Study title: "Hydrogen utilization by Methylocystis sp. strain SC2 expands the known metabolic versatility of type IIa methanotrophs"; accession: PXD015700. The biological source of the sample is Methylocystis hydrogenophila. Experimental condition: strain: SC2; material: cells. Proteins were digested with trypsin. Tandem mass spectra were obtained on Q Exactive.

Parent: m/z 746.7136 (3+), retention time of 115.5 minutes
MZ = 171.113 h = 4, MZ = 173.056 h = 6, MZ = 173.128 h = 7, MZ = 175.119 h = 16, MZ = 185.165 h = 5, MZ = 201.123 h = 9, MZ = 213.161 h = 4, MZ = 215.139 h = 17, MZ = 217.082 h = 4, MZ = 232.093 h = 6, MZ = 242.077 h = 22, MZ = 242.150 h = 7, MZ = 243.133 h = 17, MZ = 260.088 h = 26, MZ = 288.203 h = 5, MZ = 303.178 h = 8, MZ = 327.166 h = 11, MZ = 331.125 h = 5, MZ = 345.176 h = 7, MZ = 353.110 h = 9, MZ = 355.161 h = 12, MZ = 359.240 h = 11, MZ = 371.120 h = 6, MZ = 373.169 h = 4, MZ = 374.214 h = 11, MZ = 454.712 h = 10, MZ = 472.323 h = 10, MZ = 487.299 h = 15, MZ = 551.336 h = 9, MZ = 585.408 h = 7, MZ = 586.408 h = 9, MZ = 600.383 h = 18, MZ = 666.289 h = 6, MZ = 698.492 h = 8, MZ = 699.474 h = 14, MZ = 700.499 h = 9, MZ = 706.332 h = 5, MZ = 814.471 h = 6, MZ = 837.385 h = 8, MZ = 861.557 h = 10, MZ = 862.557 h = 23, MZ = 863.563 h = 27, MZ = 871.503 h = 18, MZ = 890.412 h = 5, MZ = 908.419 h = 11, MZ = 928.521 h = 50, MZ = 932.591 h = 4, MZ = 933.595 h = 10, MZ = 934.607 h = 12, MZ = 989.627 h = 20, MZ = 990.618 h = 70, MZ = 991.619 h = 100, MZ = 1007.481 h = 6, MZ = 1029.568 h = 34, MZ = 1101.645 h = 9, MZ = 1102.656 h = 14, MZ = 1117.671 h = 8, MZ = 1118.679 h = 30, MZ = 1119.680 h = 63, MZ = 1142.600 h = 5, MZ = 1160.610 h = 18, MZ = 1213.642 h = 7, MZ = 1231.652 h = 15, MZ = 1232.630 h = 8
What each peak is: y1+ (175.119); y3+ (303.178); y4+ (374.214); y5+ (487.299); y6+ (600.383); y8+ (814.471); y9+ (871.503); y10+ (928.521); y11+ (1029.568); y12+ (1160.610); y13+ (1231.652); b2+ (243.133); b8+ (837.385); b9+ (908.419); b10+ (1007.481); y12-H2O+ (1142.600); y13-H2O+ (1213.642); b9-H2O+ (890.412); a2+ (215.139); AVA internal (242.150); TGGD internal (331.125)
Peptide matches:
1. IEAGTYAMAVAMTGGDVLLAGAR (prob. 0.99)
PTMs: none | Intensity explained: 31% | Bond coverage: 14 of 22 | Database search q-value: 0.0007 | Observed mass: 2237.119 Da